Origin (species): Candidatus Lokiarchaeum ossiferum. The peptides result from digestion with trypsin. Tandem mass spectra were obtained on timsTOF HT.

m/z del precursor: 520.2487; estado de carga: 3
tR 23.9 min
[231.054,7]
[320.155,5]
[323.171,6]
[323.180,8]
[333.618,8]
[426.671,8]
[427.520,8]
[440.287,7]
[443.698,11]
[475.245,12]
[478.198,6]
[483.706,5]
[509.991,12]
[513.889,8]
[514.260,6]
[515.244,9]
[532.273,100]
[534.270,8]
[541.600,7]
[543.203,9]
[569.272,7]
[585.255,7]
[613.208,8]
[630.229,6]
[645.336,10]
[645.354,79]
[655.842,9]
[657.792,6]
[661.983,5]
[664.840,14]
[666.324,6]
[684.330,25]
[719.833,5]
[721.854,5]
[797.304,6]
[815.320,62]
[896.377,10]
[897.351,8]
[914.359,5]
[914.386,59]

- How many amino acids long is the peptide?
  15 residues in total.

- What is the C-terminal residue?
  The residue is lysine (K).

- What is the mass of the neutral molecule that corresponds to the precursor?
  Neutral mass: 1557.724 Da; formula: (m/z − 1.00728) × 3.

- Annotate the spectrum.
  475.245 y4
532.273 y5 +G
645.354 y6 +L
323.180 y6^2
664.840 y13^2
543.203 b5
630.229 b6 +S
815.320 b8 +AN
914.386 b9 +V
514.260 y5-18
515.244 y5-17
655.842 y13-18^2
613.208 b6-17
797.304 b8-18
896.377 b9-18
897.351 b9-17

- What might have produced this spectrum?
  DDPSQSANVLGEAQK
ID confidence: almost certain

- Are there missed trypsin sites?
  There are none.

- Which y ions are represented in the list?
  y4, y5, y6 and y13.